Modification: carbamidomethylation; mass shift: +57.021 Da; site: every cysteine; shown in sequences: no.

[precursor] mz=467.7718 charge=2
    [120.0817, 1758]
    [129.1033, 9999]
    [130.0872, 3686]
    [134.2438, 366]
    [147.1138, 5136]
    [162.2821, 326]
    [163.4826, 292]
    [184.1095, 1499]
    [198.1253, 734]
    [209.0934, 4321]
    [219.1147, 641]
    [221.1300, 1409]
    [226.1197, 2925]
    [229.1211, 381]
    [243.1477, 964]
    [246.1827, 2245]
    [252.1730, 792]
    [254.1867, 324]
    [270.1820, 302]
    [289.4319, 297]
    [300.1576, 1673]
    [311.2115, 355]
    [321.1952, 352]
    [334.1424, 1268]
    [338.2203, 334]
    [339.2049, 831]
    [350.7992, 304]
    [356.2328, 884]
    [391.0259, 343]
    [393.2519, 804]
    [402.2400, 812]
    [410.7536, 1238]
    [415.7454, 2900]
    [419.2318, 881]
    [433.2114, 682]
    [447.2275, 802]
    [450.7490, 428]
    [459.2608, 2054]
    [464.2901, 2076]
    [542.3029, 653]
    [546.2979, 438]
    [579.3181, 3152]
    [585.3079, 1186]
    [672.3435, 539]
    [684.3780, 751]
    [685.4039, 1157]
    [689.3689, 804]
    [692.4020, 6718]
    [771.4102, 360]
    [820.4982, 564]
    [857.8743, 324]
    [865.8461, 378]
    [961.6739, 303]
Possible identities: {"NKLDAFVK": "99%"}
Elemental formula: C43H71N11O12
Share of listed intensity explained: 72%
Taxon: Trichoplusia ni
Annotation: 120.08 F immonium | 129.10 y1-H2O | 130.09 y1-NH3 | 147.11 y1 | 219.11 internal AF | 226.12 b2-NH3 | 229.12 internal LD | 243.15 b2 | 246.18 y2 | 300.16 internal LDA | 334.14 internal DAF | 338.22 b3-H2O | 339.20 b3-NH3 | 356.23 b3 | 393.25 y3 | 402.24 y7-NH3^2 | 410.75 y7^2 | 433.21 internal DAFV | 447.23 internal LDAF | 459.26 precursor-NH3^2 | 464.29 y4 | 542.30 b5 | 579.32 y5 | 672.34 b6-NH3 | 689.37 b6 | 692.40 y6 | 771.41 b7-NH3 | 820.50 y7

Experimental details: The sample was sourced from Trichoplusia ni. Sample details: strain: High Five cells; material: purified recombinant human UBR4/KCMF1/CALM1 complex with copurified insect proteins; extract: HisTrap affinity and size-exclusion purification. The digestion used trypsin. MS2 spectra: HCD, acquired on Orbitrap Exploris 480.